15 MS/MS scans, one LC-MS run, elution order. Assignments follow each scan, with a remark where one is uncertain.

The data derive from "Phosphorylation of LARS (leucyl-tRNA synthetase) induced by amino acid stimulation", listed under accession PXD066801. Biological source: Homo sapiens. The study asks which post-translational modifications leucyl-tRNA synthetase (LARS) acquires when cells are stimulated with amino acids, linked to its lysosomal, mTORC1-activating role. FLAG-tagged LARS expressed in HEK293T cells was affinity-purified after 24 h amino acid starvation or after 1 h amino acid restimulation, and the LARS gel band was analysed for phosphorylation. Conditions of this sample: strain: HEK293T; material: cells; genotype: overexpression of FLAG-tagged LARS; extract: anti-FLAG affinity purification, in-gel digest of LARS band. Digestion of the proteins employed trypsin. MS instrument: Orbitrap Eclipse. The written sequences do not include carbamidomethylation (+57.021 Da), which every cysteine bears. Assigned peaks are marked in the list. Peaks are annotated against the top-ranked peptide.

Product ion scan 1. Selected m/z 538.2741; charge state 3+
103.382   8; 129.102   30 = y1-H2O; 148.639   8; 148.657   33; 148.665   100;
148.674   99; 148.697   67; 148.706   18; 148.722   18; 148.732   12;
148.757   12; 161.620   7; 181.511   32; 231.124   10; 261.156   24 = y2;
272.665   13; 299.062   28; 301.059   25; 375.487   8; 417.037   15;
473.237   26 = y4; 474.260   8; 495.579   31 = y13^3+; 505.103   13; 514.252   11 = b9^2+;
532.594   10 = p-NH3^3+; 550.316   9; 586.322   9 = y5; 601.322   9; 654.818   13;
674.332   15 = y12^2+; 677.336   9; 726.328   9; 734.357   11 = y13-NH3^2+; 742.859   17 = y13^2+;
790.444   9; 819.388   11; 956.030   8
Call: KHFEANN[+0.9840]GKLPDNK
Posterior probability: 70%
Competing matches: KHFEAN[+0.9840]NGKLPDNK - 15%
Same sequence; the site is what is uncertain.

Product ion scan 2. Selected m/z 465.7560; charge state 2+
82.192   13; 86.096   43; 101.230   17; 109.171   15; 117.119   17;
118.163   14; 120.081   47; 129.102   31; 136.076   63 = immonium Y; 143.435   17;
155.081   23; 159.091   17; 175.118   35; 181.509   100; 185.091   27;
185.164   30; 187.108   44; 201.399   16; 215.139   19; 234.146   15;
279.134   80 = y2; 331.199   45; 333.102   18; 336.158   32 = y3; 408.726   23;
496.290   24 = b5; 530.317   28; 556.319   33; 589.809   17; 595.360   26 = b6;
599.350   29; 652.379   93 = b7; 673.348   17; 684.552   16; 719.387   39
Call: KGPNVVGPY
Posterior probability: 55%
Competing matches: something unlisted - 45%

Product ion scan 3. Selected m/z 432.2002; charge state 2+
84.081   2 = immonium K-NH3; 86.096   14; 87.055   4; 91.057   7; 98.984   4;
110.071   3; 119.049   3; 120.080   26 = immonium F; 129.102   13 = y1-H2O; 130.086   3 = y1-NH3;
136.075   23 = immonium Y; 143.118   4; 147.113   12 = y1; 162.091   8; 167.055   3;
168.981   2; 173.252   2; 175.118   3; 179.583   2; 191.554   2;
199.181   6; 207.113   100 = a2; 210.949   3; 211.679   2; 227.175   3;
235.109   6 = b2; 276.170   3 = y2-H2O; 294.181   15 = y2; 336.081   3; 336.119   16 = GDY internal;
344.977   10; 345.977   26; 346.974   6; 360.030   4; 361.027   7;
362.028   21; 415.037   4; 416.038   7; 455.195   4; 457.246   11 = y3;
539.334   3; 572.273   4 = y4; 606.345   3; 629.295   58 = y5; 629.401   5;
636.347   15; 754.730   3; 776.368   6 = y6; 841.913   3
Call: SFGDYFK
Posterior probability: 99%
Explained intensity: 60%

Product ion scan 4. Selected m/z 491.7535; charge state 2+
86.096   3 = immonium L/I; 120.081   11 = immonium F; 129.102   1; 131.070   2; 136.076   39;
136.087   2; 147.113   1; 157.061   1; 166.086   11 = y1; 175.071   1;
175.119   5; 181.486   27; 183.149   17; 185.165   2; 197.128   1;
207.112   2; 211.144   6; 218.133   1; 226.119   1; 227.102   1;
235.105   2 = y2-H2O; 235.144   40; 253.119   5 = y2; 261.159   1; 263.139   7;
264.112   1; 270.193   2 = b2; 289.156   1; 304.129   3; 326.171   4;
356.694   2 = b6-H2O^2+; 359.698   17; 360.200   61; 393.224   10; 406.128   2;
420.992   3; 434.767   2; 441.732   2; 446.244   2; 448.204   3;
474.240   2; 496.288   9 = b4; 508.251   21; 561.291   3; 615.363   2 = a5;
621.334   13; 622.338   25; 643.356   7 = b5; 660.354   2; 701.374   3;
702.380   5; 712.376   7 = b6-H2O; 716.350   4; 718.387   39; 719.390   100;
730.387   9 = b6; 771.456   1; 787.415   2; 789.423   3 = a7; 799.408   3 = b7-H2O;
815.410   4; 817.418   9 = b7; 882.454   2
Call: RIPEFSSF
Posterior probability: 80%
Competing matches: something unlisted - 20%

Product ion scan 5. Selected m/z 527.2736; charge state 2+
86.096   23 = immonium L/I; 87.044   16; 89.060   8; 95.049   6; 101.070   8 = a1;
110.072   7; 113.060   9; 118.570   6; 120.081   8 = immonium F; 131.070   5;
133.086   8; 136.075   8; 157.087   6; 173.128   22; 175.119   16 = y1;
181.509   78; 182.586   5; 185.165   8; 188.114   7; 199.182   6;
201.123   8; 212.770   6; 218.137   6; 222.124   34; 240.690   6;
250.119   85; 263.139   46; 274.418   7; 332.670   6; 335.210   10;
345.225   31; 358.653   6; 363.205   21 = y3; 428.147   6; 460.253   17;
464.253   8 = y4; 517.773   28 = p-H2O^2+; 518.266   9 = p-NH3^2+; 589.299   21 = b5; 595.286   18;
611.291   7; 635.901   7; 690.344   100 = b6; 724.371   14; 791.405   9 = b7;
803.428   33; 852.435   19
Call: QEAFLTTSR via the M+1 peak
Posterior probability: 80%
Competing matches: something unlisted - 20%

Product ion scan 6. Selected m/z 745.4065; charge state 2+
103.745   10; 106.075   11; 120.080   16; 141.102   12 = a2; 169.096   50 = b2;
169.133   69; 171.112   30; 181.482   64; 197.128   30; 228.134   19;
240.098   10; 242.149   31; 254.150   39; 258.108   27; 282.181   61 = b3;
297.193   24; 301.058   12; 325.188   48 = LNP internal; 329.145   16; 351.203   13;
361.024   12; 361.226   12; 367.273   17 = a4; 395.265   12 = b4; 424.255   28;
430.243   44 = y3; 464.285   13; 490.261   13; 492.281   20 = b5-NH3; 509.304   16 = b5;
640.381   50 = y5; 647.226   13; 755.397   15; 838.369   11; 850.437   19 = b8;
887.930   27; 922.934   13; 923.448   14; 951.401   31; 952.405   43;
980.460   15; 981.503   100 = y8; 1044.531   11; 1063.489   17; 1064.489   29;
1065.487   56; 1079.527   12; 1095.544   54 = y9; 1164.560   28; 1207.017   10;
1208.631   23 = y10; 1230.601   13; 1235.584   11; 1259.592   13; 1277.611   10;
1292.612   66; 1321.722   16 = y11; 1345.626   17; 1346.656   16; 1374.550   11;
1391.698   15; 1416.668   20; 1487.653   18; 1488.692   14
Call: PALLNPEDPLPWK
Posterior probability: 99%
Explained intensity: 34%

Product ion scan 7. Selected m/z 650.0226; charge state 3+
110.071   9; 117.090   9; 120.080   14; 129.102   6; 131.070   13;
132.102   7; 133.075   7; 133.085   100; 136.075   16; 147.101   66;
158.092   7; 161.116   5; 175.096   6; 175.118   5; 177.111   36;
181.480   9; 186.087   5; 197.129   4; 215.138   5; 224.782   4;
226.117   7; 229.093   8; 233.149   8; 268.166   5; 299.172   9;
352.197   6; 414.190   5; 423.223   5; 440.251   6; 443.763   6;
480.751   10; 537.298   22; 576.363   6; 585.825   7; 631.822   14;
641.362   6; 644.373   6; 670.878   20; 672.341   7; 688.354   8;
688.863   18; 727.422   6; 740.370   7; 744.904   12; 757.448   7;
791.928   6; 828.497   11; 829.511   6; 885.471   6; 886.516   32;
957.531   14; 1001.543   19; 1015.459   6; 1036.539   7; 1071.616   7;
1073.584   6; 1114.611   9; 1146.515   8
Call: no peptide assigned

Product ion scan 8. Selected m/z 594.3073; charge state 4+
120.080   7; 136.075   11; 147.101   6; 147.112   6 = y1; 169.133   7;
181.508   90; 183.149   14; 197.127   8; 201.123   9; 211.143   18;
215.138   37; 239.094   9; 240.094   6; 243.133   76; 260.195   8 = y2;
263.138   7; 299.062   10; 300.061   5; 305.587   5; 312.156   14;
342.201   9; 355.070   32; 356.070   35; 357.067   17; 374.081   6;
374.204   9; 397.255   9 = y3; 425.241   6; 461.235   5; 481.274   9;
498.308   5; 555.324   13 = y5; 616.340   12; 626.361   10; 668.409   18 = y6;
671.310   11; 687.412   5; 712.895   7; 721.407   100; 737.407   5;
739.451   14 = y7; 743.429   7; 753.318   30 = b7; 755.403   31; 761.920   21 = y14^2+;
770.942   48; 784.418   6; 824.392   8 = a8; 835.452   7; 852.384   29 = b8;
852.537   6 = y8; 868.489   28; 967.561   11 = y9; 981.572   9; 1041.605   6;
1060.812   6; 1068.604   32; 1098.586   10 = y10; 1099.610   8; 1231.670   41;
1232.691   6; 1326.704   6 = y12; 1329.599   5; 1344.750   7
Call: NLAHSDDVPVDIMDLALSAHIK
Posterior probability: 99%
Explained intensity: 18%

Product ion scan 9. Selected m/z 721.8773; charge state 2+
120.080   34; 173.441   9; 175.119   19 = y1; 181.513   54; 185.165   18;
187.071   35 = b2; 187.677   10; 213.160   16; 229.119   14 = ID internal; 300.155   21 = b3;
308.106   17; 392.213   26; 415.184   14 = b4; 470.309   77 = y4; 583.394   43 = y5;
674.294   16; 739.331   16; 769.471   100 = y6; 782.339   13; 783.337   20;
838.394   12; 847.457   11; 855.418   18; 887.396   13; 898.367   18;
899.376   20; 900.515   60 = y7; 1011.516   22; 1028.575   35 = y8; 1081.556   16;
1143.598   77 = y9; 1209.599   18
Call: DAIDQMWLPVVR
Posterior probability: 99%
Explained intensity: 56%

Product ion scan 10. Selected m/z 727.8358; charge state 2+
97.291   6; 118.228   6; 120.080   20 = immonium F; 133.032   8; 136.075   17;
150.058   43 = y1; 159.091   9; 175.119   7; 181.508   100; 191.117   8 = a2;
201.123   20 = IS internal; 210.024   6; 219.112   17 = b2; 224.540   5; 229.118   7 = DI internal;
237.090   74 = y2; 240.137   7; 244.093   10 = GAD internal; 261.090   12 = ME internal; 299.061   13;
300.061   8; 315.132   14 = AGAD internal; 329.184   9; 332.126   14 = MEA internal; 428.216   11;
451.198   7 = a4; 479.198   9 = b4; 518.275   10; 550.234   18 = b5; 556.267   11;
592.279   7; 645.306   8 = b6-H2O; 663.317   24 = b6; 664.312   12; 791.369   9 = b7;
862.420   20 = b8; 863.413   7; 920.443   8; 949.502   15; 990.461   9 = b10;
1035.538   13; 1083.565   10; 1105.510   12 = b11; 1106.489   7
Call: AFMEALQAGADISM
Posterior probability: 99%
Explained intensity: 53%

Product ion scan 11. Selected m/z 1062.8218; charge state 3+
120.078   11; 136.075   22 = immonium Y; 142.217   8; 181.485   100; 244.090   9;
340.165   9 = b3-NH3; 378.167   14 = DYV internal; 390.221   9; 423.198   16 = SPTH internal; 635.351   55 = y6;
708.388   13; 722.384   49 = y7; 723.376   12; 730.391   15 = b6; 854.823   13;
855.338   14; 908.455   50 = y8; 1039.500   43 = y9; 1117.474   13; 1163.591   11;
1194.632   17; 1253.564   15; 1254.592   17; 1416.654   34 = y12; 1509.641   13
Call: NNKPLYSFEDNADYVYDVMWSPTHPAL
Posterior probability: 60%
Competing matches: something unlisted - 40%

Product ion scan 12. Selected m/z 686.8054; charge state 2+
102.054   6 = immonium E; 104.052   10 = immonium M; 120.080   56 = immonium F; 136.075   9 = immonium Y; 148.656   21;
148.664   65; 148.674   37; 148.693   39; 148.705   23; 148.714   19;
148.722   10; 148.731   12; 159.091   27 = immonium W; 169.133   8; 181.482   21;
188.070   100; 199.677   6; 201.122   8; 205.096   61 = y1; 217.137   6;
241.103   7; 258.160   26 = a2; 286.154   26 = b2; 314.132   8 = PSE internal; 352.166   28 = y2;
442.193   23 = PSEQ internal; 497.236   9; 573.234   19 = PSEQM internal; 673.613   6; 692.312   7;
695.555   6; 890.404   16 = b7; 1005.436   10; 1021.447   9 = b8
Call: WVYPSEQMFW
Posterior probability: 80%
Competing matches: something unlisted - 20%

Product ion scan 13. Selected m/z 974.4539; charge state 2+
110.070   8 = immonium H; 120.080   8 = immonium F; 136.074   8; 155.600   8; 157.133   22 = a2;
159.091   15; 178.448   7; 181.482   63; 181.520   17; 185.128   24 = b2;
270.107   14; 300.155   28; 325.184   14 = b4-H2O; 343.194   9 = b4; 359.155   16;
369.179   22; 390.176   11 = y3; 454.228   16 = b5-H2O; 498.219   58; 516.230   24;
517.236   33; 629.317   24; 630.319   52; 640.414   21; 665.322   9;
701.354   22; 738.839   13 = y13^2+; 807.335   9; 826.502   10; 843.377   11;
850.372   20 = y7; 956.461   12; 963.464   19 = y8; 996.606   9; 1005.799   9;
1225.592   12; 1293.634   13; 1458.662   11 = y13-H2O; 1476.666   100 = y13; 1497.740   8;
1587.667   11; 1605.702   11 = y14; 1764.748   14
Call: AIGTEPDSDVLSEIMHSF
Posterior probability: 90%
Explained intensity: 34%

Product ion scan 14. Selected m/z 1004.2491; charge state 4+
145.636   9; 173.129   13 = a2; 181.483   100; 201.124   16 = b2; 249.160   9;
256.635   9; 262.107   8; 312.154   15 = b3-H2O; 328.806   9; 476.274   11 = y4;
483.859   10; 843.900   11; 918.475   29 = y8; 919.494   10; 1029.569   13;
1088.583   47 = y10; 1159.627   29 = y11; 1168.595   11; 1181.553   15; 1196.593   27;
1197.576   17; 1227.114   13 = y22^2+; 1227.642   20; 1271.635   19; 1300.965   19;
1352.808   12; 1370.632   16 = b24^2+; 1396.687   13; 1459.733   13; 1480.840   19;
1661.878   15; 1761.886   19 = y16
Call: LSEYEMSIAAHLVDPLNMHVTWSDIAGLDDVITDLK via the M+2 peak
Posterior probability: 60%
Competing matches: something unlisted - 40%

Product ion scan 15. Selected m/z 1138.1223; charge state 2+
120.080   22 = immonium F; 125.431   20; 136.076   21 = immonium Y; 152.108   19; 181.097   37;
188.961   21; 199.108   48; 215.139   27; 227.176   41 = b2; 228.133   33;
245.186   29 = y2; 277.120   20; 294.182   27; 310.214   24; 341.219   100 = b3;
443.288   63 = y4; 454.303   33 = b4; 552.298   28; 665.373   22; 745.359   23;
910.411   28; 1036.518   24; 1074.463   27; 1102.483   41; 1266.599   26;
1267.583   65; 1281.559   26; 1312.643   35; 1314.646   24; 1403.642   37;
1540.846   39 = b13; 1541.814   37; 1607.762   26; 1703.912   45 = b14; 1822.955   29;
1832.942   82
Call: LLNIIDLQFLHGYYEPTLL
Posterior probability: 90%
Explained intensity: 31%